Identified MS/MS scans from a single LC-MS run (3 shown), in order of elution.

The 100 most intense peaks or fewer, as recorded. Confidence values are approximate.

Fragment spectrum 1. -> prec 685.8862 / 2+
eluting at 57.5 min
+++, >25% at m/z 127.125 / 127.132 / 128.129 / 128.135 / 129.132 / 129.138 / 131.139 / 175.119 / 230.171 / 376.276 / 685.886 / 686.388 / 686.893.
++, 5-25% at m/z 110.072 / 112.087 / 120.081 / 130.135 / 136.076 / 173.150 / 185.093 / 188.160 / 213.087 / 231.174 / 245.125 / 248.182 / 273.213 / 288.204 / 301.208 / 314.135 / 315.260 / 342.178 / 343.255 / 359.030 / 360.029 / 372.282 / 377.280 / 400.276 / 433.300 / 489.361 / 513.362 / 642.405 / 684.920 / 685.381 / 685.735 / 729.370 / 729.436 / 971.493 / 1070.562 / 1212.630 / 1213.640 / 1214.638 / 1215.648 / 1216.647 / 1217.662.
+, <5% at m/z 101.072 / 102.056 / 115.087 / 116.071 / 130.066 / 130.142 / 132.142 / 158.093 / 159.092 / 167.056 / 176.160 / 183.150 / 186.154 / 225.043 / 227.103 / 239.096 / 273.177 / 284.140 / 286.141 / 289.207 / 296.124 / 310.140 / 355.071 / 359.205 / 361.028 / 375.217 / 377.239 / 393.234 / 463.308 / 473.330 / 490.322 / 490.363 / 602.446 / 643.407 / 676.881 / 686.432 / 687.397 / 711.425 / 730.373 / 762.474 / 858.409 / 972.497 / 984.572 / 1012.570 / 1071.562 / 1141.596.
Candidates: {"[+229.1629]-AVLESPWPSR": 0.99}
Bond coverage: 7 of 9 | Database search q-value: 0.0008 | Neutral mass: 1369.758 Da
Assignments: 102.056 is immonium E; 112.087 is immonium R-NH3; 127.125 is reporter; 127.132 is reporter; 128.129 is reporter; 128.135 is reporter; 129.132 is reporter; 129.138 is reporter; 130.135 is reporter; 130.142 is reporter; 131.139 is reporter; 132.142 is reporter iso1; 158.093 is y1-NH3; 159.092 is immonium W; 175.119 is y1; 230.171 is cleaved tag; 231.174 is cleaved tag iso1; 245.125 is y2-NH3; 273.213 is a1; 296.124 is int ESP-H2O; 301.208 is b1; 314.135 is int ESP; 342.178 is y3-NH3; 359.205 is y3; 372.282 is a2; 400.276 is b2; 513.362 is b3; 642.405 is b4; 643.407 is b4 iso1; 676.881 is p-H2O++; 685.886 is p++; 686.388 is p++ iso1; 686.893 is p++ iso2; 687.397 is p++ iso3; 711.425 is b5-H2O; 729.370 is y6; 729.436 is b5; 730.373 is y6 iso1; 858.409 is y7; 971.493 is y8; 972.497 is y8 iso1; 984.572 is a7; 1012.570 is b7; 1070.562 is y9; 1071.562 is y9 iso1

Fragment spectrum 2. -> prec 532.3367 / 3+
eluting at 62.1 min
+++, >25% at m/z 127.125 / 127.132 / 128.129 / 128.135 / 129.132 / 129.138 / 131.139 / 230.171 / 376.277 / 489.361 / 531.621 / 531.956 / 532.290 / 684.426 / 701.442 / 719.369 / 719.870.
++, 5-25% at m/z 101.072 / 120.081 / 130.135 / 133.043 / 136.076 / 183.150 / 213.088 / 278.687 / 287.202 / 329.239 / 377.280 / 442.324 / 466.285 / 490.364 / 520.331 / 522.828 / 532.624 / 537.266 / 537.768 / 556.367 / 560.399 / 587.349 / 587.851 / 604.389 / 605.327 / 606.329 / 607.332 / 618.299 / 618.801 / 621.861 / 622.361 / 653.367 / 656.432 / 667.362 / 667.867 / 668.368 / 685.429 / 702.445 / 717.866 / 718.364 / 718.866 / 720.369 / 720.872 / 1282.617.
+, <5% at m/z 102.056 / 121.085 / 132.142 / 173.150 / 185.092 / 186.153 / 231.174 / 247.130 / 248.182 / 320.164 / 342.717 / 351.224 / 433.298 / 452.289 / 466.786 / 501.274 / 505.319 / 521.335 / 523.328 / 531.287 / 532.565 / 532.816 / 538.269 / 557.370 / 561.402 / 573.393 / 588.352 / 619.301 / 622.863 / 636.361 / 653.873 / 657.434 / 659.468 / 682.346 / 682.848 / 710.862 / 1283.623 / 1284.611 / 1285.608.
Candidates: {"[+229.1629]-VINQPLPDLK[+229.1629]": 0.99}
Bond coverage: 8 of 9 | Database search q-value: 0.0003 | Neutral mass: 1593.988 Da
Assignments: 101.072 is immonium Q; 127.125 is reporter; 127.132 is reporter; 128.129 is reporter; 128.135 is reporter; 129.132 is reporter; 129.138 is reporter; 130.135 is reporter; 131.139 is reporter; 132.142 is reporter iso1; 230.171 is cleaved tag; 231.174 is cleaved tag iso1; 329.239 is b1; 351.224 is y4++; 376.277 is y1; 377.280 is y1 iso1; 442.324 is b2; 489.361 is y2; 490.364 is y2 iso1; 556.367 is b3; 557.370 is b3 iso1; 604.389 is y3; 656.432 is a4; 657.434 is a4 iso1; 684.426 is b4; 685.429 is b4 iso1; 701.442 is y4; 702.445 is y4 iso1

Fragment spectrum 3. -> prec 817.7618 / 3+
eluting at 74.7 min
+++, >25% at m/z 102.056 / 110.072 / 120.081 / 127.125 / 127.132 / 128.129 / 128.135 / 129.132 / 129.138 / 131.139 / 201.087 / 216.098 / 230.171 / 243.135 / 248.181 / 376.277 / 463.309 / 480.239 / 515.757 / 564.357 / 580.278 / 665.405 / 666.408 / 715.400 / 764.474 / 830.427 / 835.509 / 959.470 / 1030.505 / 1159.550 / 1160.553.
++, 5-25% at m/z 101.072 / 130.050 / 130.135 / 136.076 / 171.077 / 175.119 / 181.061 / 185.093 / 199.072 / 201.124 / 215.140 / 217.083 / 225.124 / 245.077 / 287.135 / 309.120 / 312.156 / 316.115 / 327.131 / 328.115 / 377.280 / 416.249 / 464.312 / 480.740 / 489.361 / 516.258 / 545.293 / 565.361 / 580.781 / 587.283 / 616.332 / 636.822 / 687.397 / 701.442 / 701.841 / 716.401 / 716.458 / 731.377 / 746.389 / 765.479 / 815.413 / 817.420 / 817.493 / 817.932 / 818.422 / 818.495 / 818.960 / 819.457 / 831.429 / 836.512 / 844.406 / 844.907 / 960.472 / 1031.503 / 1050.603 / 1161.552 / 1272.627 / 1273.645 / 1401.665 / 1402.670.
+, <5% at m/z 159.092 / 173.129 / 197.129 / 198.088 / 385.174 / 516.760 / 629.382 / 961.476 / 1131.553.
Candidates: {"[+229.1629]-WEAVDEAELESQAVTTSK[+229.1629]": 0.99}
Bond coverage: 16 of 17 | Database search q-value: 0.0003 | Neutral mass: 2450.264 Da
Assignments: 101.072 is immonium Q; 102.056 is immonium E; 127.125 is reporter; 127.132 is reporter; 128.129 is reporter; 128.135 is reporter; 129.132 is reporter; 129.138 is reporter; 130.135 is reporter; 131.139 is reporter; 159.092 is immonium W; 173.129 is int VT-CO; 198.088 is int SQ-H2O; 199.072 is int ES-H2O; 201.087 is int EA; 201.124 is int VT; 215.140 is int EL-CO; 216.098 is int SQ; 217.083 is int ES; 225.124 is int EL-H2O; 230.171 is cleaved tag; 243.135 is int EL; 245.077 is int DE; 287.135 is int SQA; 316.115 is int DEA; 376.277 is y1; 377.280 is y1 iso1; 416.249 is b1; 463.309 is y2; 464.312 is y2 iso1; 545.293 is b2; 564.357 is y3; 565.361 is y3 iso1; 616.332 is b3; 665.405 is y4; 666.408 is y4 iso1; 715.400 is b4; 716.401 is b4 iso1; 764.474 is y5; 765.479 is y5 iso1; 830.427 is b5; 831.429 is b5 iso1; 835.509 is y6; 836.512 is y6 iso1; 959.470 is b6; 960.472 is b6 iso1; 961.476 is b6 iso2; 1030.505 is b7; 1031.503 is b7 iso1; 1050.603 is y8; 1131.553 is a8; 1159.550 is b8; 1160.553 is b8 iso1; 1161.552 is b8 iso2; 1272.627 is b9; 1401.665 is b10; 1402.670 is b10 iso1

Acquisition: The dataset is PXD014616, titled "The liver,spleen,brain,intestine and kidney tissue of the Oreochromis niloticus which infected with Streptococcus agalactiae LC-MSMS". Taxonomy: Oreochromis niloticus niloticus. Conditions of this sample: fraction: 5. Protein cleavage by trypsin. Precursors were fragmented using HCD; instrument: Q Exactive.